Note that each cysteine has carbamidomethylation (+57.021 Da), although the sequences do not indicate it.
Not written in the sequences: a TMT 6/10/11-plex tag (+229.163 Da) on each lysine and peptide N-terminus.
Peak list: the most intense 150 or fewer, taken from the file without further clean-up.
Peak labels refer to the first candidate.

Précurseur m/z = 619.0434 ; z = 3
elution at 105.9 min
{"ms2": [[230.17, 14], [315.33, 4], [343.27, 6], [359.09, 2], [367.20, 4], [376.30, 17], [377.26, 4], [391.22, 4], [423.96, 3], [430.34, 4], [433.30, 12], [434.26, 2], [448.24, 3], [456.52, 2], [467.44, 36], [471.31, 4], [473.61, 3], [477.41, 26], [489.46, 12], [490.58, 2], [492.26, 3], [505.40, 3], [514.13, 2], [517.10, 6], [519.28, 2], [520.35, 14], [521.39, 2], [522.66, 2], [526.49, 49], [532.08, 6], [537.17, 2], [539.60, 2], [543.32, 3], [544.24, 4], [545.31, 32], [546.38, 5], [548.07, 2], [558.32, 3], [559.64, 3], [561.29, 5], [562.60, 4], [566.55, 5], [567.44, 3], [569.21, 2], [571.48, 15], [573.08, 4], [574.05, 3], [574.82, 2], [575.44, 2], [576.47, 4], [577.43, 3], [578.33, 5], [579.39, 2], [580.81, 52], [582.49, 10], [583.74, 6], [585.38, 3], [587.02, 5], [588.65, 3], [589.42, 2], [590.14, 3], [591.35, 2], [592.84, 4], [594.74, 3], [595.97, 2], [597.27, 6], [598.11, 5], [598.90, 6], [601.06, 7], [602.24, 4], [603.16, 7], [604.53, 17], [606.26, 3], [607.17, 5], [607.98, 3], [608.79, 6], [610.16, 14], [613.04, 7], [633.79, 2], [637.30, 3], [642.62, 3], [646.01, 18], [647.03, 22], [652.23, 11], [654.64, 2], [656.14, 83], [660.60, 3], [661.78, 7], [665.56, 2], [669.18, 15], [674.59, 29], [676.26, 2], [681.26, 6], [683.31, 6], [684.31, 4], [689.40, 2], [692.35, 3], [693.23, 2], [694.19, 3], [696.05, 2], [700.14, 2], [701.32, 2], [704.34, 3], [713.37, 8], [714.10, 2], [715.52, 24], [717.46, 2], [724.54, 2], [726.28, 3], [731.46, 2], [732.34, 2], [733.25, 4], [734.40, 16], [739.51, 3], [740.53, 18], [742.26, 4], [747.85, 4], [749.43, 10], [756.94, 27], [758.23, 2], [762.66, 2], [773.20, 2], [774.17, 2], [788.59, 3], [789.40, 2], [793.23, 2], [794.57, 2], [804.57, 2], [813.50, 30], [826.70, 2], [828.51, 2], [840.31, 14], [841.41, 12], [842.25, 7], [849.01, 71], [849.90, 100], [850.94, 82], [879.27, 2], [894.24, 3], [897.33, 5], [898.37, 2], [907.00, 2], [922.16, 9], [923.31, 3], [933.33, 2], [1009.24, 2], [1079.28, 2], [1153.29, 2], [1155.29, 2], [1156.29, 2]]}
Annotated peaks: y7(2+) at 656.14, y4(2+) at 467.44, b3 at 545.31, y9(2+) at 756.94, y2-H2O at 715.52, y7-H2O(2+) at 647.03, b9(2+) at 740.53, y1 at 376.30, y6(2+) at 582.49, y8(2+) at 713.37, b1 at 343.27, b3 iso1 at 546.38, b2 at 430.34, y1 iso1 at 377.26, b4 at 692.35, b4 iso1 at 693.23
Call: LSDFTESLKK
P(correct): 99%
PTMs: only the fixed ones
Molecular formula: C76[13C]12H146N15[15N]3O24
Explained intensity: 23%
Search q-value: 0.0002
Protein's organism: Homo sapiens
Residues whose order the peaks leave open: T5-E6, S7-K9

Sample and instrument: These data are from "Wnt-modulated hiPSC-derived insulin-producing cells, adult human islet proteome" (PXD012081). The sample derives from Homo sapiens. Sample conditions: run type: fraction series; material: hiPSC-derived pancreatic endocrine cells and adult pancreatic islets (mixed in TMT pool); extract: basic pH reversed-phase peptide fraction. Digestion: trypsin. Measured on Orbitrap Fusion (CID). MS2 resolution: low (0.5 m/z tolerance).